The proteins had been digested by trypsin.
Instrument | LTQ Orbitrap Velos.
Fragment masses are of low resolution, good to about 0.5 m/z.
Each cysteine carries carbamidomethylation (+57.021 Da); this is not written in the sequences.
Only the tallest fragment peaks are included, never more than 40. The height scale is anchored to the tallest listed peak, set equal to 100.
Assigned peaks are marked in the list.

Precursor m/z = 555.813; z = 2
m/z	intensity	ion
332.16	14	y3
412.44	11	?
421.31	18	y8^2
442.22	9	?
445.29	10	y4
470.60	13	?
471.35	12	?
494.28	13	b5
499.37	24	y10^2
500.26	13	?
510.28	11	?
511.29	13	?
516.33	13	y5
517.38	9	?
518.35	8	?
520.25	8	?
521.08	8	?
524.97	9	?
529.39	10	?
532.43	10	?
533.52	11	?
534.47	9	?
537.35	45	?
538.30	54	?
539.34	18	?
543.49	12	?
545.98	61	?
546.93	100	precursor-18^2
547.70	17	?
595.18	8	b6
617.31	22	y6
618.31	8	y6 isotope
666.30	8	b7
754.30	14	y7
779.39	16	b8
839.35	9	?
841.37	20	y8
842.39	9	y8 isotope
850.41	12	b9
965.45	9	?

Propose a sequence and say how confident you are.
LGVSHTAIANK
ID confidence: 0.99